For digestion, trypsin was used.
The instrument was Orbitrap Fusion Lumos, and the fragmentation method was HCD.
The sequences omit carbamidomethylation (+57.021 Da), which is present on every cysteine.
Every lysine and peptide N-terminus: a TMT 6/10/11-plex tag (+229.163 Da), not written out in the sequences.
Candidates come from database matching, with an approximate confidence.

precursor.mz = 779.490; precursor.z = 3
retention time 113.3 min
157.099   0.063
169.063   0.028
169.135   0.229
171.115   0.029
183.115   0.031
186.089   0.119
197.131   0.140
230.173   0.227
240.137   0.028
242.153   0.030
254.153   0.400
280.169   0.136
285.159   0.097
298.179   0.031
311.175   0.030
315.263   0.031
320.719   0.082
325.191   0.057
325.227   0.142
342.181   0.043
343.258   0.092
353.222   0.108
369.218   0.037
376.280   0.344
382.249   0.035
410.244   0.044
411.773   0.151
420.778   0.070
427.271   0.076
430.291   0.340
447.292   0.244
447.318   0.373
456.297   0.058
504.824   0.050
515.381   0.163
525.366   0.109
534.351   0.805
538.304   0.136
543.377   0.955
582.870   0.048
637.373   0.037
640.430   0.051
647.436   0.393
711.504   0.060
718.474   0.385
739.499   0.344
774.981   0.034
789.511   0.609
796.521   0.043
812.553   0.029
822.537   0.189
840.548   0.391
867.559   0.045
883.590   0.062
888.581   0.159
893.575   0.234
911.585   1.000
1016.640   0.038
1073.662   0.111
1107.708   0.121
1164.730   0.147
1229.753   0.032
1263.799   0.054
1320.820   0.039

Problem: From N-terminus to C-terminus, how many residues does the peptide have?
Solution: Peptide length = 20 residues.

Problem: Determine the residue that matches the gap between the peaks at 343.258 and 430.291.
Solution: Here the gap is 87.033, a match for serine (S) with its residue mass of 87.032.

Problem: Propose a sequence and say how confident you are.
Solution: LSIPVTAPVGVGQVAAISAK 99%

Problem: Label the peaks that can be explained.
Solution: internal VG (157.10) | internal PV-28 (169.14) | internal VA (171.12) | internal GQ (186.09) | internal PV (197.13) | cleaved tag (230.17) | internal VAA (242.15) | internal PVG (254.15) | internal SIP-18 (280.17) | internal VGQ (285.16) | internal SIP (298.18) | a1 (315.26) | internal APVG (325.19) | internal GVGQ (342.18) | b1 (343.26) | internal PVGV (353.22) | internal PVTA (369.22) | y1 (376.28) | internal PVGVG (410.24) | b2 (430.29) | y2 (447.32) | a3 (515.38) | b3-18 (525.37) | y3 (534.35) | internal PVGVGQ (538.30) | b3 (543.38) | b4 (640.43) | y4 (647.44) | a5 (711.50) | y5 (718.47) | b5 (739.50) | y6 (789.51) | a6 (812.55) | b6-18 (822.54) | b6 (840.55) | a7 (883.59) | y7 (888.58) | b7-18 (893.58) | b7 (911.59) | y8 (1016.64) | y9 (1073.66) | b9 (1107.71) | b10 (1164.73) | y11 (1229.75) | b11 (1263.80) | b12 (1320.82)